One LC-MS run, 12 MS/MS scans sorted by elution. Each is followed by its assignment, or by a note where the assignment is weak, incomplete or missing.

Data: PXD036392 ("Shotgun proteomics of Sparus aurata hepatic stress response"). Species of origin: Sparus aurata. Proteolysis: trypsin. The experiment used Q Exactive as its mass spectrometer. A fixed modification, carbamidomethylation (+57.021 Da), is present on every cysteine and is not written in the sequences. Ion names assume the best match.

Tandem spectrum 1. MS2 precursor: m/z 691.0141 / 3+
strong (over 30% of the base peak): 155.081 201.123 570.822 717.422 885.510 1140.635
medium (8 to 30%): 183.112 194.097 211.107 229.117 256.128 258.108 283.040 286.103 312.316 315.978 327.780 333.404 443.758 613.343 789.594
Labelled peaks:
| m/z | ion |
|---|---|
| 885.510 | y8 |
| 1140.635 | y11 |
| 201.123 | a2 |
| 570.822 | y11²⁺ |
| 717.422 | y6 |
| 155.081 | internal PG |
| 258.108 | internal EQ |
| 256.128 | internal SAP |
| 211.107 | b2-H2O |
| 229.117 | b2 |
First choice: EVEQATDSAPGTPATEALRK
P(correct): 0.60
Other contenders: anything else (confidence 0.40)
Precursor neutral mass: 2070.020 Da

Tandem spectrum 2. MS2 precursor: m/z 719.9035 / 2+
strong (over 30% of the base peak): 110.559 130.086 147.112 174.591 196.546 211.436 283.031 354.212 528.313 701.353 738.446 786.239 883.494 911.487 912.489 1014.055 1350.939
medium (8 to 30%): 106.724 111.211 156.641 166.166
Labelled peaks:
| m/z | ion |
|---|---|
| 528.313 | y6 |
| 883.494 | a8 |
| 911.487 | b8 |
| 738.446 | y8 |
| 701.353 | b6 |
| 147.112 | y1 |
| 130.086 | y1-NH3 |
First choice: SQRDTIPIPAGGVK
P(correct): 0.60
Other contenders: anything else (confidence 0.40)
Precursor neutral mass: 1437.792 Da

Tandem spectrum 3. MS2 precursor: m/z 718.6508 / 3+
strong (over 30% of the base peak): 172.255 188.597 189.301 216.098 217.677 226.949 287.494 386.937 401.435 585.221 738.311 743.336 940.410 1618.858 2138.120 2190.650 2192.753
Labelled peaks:
| m/z | ion |
|---|---|
| 743.336 | y6 |
| 738.311 | b7 |
| 940.410 | b9 |
First choice: HNNTVGDTTNEEVTSYMNK
P(correct): 0.60
Other contenders: anything else (confidence 0.40)
Precursor neutral mass: 2152.931 Da

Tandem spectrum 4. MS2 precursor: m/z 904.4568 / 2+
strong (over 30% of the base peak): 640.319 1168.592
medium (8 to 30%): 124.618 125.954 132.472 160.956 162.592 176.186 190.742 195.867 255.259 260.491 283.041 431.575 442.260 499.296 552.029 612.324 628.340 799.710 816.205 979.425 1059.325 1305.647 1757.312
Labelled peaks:
| m/z | ion |
|---|---|
| 1168.592 | y10 |
| 640.319 | b5 |
| 628.340 | y5 |
| 612.324 | a5 |
| 1305.647 | y11 |
| 499.296 | y4 |
First choice: LFNQHPTLNDELPNR
P(correct): 0.90
Bonds covered: 4 of 14 | Protein: Flavin-containing monooxygenase (LOC115591440, A0A671V279) | Precursor neutral mass: 1806.899 Da

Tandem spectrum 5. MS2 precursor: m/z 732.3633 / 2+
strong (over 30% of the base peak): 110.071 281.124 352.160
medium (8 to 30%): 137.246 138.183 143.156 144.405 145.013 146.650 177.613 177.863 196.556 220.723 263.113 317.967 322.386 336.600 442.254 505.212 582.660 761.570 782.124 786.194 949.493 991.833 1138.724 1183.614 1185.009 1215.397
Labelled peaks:
| m/z | ion |
|---|---|
| 110.071 | imm. H |
| 281.124 | b2 |
| 352.160 | b3 |
| 949.493 | y8 |
| 1183.614 | y10 |
| 263.113 | b2-H2O |
First choice: (ac)-THAYPFLSTEQK
P(correct): 0.90
Bonds covered: 3 of 11 | Protein: Fructose-bisphosphate aldolase (ALDOA, A0A671VEZ0) | Precursor neutral mass: 1462.712 Da

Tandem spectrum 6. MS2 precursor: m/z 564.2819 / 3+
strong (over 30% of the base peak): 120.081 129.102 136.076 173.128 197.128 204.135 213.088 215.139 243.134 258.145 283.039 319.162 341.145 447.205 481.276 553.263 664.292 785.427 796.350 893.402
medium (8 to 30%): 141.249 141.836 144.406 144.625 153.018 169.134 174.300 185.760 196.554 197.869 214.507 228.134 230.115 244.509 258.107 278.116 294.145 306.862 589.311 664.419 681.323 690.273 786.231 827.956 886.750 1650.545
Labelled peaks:
| m/z | ion |
|---|---|
| 893.402 | y8 |
| 173.128 | a2 |
| 204.135 | y2 |
| 129.102 | y1-H2O |
| 258.145 | b3 |
| 553.263 | y5 |
| 136.076 | imm. Y |
| 319.162 | y3 |
| 796.350 | y7 |
| 447.205 | y8²⁺ |
| 341.145 | internal PDQ |
| 481.276 | b6-H2O |
| 664.292 | y6-NH3 |
| 690.273 | internal PDQYAD |
| 681.323 | y6 |
| 228.134 | internal GVA |
| 258.107 | internal AEG |
First choice: SLGVAAEGLPDQYADGK
P(correct): 0.90
Bonds covered: 7 of 16 | Protein: Glycine N-methyltransferase (GNMT, A0A671WPK4) | Precursor neutral mass: 1689.824 Da

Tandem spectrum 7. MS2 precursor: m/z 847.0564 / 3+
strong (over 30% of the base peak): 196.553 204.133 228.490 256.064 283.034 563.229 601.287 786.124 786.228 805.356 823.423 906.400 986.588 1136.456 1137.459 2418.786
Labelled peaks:
| m/z | ion |
|---|---|
| 1137.459 | y10 isotope |
| 1136.456 | y10 |
| 805.356 | y7 |
| 906.400 | y8 |
| 204.133 | y2 |
| 563.229 | y5 |
First choice: KVDFDEGELLEKDDTLEDDEGK
P(correct): 0.60
Other contenders: anything else (confidence 0.40)
Precursor neutral mass: 2538.147 Da

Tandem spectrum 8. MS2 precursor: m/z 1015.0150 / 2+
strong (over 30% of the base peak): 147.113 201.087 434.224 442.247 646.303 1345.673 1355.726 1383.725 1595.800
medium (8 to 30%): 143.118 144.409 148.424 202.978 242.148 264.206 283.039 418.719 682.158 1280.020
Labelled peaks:
| m/z | ion |
|---|---|
| 646.303 | y6 |
| 1345.673 | y12 |
| 1383.725 | b13 |
| 434.224 | y4 |
| 1595.800 | b15 |
| 1355.726 | a13 |
| 147.113 | y1 |
| 201.087 | internal AE |
| 143.118 | a2 |
| 242.148 | b3 |
First choice: AVAEELAPERGFLPDASEK
P(correct): 0.90
Bonds covered: 5 of 18 | Precursor neutral mass: 2028.015 Da

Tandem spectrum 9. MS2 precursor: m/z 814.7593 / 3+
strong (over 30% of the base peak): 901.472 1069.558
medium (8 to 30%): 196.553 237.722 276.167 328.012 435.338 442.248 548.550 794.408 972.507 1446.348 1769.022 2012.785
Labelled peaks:
| m/z | ion |
|---|---|
| 1069.558 | y10 |
| 901.472 | y8 |
| 972.507 | y9 |
| 276.167 | y2 |
| 794.408 | b9-NH3 |
First choice: AANSSLPVASVATGFPAGQTPLETR
P(correct): 0.60
Other contenders: anything else (confidence 0.40)
Precursor neutral mass: 2441.256 Da

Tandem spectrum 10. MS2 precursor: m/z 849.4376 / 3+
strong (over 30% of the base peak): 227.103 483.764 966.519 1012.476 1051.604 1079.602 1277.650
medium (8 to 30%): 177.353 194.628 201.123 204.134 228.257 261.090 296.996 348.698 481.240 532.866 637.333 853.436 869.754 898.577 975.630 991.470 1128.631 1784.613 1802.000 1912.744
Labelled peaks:
| m/z | ion |
|---|---|
| 1079.602 | b9 |
| 966.519 | b8 |
| 1051.604 | a9 |
| 483.764 | b8²⁺ |
| 853.436 | b7 |
| 481.240 | y4 |
| 637.333 | y6 |
| 204.134 | y2 |
First choice: THLRDMVILPEMVGSMVGVYNGK
P(correct): 0.90
Bonds covered: 6 of 22 | Protein: 40S ribosomal protein S15 (RPS15, A0A671UJX3) | Precursor neutral mass: 2545.291 Da

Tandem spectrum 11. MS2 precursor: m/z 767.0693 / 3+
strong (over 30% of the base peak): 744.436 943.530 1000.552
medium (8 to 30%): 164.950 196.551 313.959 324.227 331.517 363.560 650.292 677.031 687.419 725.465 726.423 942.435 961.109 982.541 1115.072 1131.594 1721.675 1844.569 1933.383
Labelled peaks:
| m/z | ion |
|---|---|
| 744.436 | y7 |
| 1000.552 | y11 |
| 943.530 | y10 |
| 1131.594 | y12 |
| 942.435 | b9 |
| 726.423 | y7-H2O |
| 324.227 | internal PLL |
| 982.541 | y11-H2O |
| 687.419 | y6 |
First choice: NAQMAESPLLLMGGAAGTLLQGR
P(correct): 0.90
Bonds covered: 6 of 22 | Protein: 2-hydroxyacyl-CoA lyase 2 (ILVBL, A0A671VCM6) | Precursor neutral mass: 2298.186 Da

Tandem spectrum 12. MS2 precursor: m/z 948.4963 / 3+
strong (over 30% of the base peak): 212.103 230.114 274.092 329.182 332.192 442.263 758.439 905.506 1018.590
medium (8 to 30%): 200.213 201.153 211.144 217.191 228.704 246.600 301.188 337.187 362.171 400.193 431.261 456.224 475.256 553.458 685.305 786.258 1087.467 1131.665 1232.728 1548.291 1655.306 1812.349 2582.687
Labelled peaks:
| m/z | ion |
|---|---|
| 1018.590 | y9 |
| 905.506 | y8 |
| 212.103 | b3-H2O |
| 329.182 | b4 |
| 332.192 | y3 |
| 758.439 | y7 |
| 230.114 | b3 |
| 442.263 | b5 |
| 301.188 | a4 |
| 1131.665 | y10 |
| 1232.728 | y11 |
| 431.261 | y4 |
| 475.256 | internal LFVD |
| 362.171 | internal FVD |
First choice: ASAVIGEGPVWEESAQTLLFVDIVGQK
P(correct): 0.90
Bonds covered: 10 of 26 | Protein: Regucalcin (RGN, A0A671YSJ5) | Precursor neutral mass: 2842.467 Da